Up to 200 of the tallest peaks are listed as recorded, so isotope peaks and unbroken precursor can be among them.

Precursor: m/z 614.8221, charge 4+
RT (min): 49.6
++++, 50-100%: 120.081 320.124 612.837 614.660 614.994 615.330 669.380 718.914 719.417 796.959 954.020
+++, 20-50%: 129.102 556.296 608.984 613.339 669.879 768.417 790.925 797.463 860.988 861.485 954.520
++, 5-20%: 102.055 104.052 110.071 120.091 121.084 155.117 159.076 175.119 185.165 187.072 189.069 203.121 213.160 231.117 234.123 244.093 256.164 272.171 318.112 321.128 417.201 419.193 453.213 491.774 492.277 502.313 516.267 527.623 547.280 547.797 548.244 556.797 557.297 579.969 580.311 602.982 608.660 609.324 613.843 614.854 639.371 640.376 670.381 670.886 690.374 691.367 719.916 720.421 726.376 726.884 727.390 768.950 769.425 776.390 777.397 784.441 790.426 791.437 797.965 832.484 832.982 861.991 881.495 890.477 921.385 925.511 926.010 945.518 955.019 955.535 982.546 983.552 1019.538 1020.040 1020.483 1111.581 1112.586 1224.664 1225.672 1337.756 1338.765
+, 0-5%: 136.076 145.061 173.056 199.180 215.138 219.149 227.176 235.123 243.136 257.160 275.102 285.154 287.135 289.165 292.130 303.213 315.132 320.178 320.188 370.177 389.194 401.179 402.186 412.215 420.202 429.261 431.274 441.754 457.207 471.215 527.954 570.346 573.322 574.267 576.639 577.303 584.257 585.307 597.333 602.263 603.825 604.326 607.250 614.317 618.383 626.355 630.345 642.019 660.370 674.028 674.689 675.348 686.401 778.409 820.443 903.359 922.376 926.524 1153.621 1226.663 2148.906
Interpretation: DGFVMGEGAGVVILETLEHAQKR
Conf.: 99%
Theoretical neutral mass: 2455.2529 Da
Mass error: +2.6 ppm
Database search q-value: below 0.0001
Organism: Akkermansia muciniphila
Residues the ladder does not order: D1-G2
Explained peaks: 175.119 [y1], 303.213 [y2], 431.274 [y3], 502.313 [y4], 639.371 [y5], 320.188 [y5(2+)], 768.417 [y6], 881.495 [y7], 982.546 [y8], 491.774 [y8(2+)], 1111.581 [y9], 556.296 [y9(2+)], 1224.664 [y10], 612.837 [y10(2+)], 1337.756 [y11], 669.380 [y11(2+)], 718.914 [y12(2+)], 796.959 [y14(2+)], 832.484 [y15(2+)], 860.988 [y16(2+)], 925.511 [y17(2+)], 954.020 [y18(2+)], 1019.538 [y19(2+)], 173.056 [b2], 320.124 [b3], 419.193 [b4], 607.250 [b6], 921.385 [b10], 604.326 [y10-NH3(2+)], 660.370 [y11-H2O(2+)], 945.518 [y18-NH3(2+)], 401.179 [b4-H2O], 903.359 [b10-H2O], 145.061 [a2], 292.130 [a3], 159.076 [int(GE-CO)], 185.165 [int(VI-CO)], 187.072 [int(GE)], 189.069 [int(MG)], 199.180 [int(IL-CO)], 203.121 [int(VM-CO)], 213.160 [int(VI)], 215.138 [int(TL)], 227.176 [int(IL)], 231.117 [int(VM)], 243.136 [int(LE)], 244.093 [int(GEG)], 256.164 [int(GVV)], 257.160 [int(QK)], 285.154 [int(GAGV)], 315.132 [int(GEGA)], 318.112 [int(MGE)], 102.055 [E immonium], 104.052 [M immonium], 110.071 [H immonium], 120.081 [F immonium], 121.084 [F immonium M+1], 321.128 [b3 M+1], 492.277 [y8(2+) M+1], 556.797 [y9(2+) M+1], 557.297 [y9(2+) M+2], 613.339 [y10(2+) M+1], 613.843 [y10(2+) M+2], 640.376 [y5 M+1], 669.879 [y11(2+) M+1], 670.381 [y11(2+) M+2], 670.886 [y11(2+) M+3], 719.417 [y12(2+) M+1], 719.916 [y12(2+) M+2], 720.421 [y12(2+) M+3], 769.425 [y6 M+1], 797.463 [y14(2+) M+1], 797.965 [y14(2+) M+2], 832.982 [y15(2+) M+1], 861.485 [y16(2+) M+1], 861.991 [y16(2+) M+2], 926.010 [y17(2+) M+1], 954.520 [y18(2+) M+1], 955.019 [y18(2+) M+2], 983.552 [y8 M+1], 1020.040 [y19(2+) M+1], 1112.586 [y9 M+1], 1225.672 [y10 M+1], 1338.765 [y11 M+1]

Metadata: The sample under study is from Akkermansia muciniphila ATCC BAA-835. Experimental condition: strain: MucT (ATCC BAA-835); material: cells; medium: basal medium; treatment: vehicle control; time: 12 h. The proteins had been digested by trypsin. Which instrument and fragmentation? Orbitrap Exploris 480 and HCD.